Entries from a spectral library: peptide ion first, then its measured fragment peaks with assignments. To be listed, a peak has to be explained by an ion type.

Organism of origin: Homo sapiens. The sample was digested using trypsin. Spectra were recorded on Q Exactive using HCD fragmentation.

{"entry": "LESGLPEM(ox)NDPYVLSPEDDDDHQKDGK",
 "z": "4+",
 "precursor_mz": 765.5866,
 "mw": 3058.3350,
 "peaks": [[102.055, 15, "imm(E)"], [110.072, 13, "imm(H)"], [129.102, 29, "y1-H2O"], [136.076, 33, "imm(Y)"], [147.113, 12, "y1"], [199.108, 16, "PE-CO internal"], [204.134, 35, "y2"], [215.139, 32, "a2"], [227.102, 21, "PE internal"], [233.128, 41, "PY-CO internal"], [243.134, 33, "b2"], [258.144, 18, "SGL internal"], [261.123, 40, "PY internal"], [319.161, 21, "y3"], [360.192, 27, "PYV internal"], [369.177, 14, "b4-H2O"], [374.138, 16, "PEM(ox) internal"], [387.188, 17, "b4"], [447.261, 11, "y4"], [472.277, 21, "a5"], [500.271, 22, "b5"], [603.207, 90, "PEM(ox)ND internal"], [690.786, 20, "y12-H2O 2+"], [699.792, 100, "y12 2+"], [712.378, 21, "y6"], [734.298, 15, "y13-H2O 2+"], [743.307, 57, "y13 2+"], [799.850, 26, "y14 2+"], [849.383, 15, "y15 2+"], [979.443, 20, "y17 2+"], [1102.474, 13, "b10"], [1172.488, 12, "y10"], [1398.580, 31, "y12"], [1485.613, 15, "y13"]]}
Confidence: 90%

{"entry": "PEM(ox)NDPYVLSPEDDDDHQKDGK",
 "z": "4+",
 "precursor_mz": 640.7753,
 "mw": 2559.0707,
 "peaks": [[129.102, 30, "y1-H2O"], [136.076, 77, "imm(Y)"], [147.113, 16, "y1"], [199.108, 19, "a2"], [204.134, 44, "y2"], [227.102, 24, "b2"], [319.161, 21, "y3"], [374.138, 14, "b3"], [447.256, 12, "y4"], [466.862, 21, "y12 3+"], [539.206, 12, "b5-CH4SO"], [585.196, 16, "b5-H2O"], [586.742, 12, "y10 2+"], [603.207, 86, "b5"], [690.786, 22, "y12-H2O 2+"], [699.791, 100, "y12 2+"], [712.374, 18, "y6"], [734.302, 15, "y13-H2O 2+"], [743.307, 56, "y13 2+"], [799.848, 16, "y14 2+"], [863.322, 76, "b7"], [962.389, 27, "b8"], [1172.483, 15, "y10"]]}
Confidence: 99%

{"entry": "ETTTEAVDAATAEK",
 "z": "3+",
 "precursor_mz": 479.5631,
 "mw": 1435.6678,
 "peaks": [[102.055, 26, "a1"], [129.102, 100, "y1-H2O"], [130.086, 27, "y1-NH3"], [147.113, 49, "y1"], [155.081, 16, "AT-H2O internal"], [159.076, 24, "DA-CO internal"], [173.092, 18, "AT internal"], [187.071, 23, "DA internal"], [201.087, 18, "EA internal"], [203.102, 16, "a2"], [213.087, 20, "b2-H2O"], [231.097, 20, "b2"], [258.145, 26, "y2-H2O"], [276.155, 27, "y2"], [302.134, 25, "TEA internal"], [314.134, 18, "b3-H2O"], [347.192, 33, "y3"], [415.181, 17, "b4-H2O"], [448.240, 43, "y4"], [519.277, 44, "y5"], [590.314, 39, "y6"], [615.258, 17, "b6-H2O"], [705.340, 79, "y7"]]}
Confidence: 99%

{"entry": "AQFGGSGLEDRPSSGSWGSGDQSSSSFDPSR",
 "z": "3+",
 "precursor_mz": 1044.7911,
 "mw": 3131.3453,
 "peaks": [[120.081, 8, "imm(F)"], [159.091, 7, "imm(W)"], [175.119, 9, "y1"], [183.077, 24, "b2-NH3"], [200.103, 52, "b2"], [359.203, 100, "y3"], [795.364, 9, "y7"], [882.391, 10, "y8"], [969.427, 13, "y9"], [1085.971, 7, "y21 2+"], [1086.470, 12, "y21 2+ 13C"], [1097.485, 11, "y10"], [1143.496, 6, "y22 2+"], [1208.007, 5, "y23 2+"], [1293.062, 6, "y25 2+"], [1336.566, 6, "y26 2+"], [1356.570, 6, "y13"], [1393.603, 22, "y28 2+"], [1413.588, 8, "y14"]]}
Confidence: 99%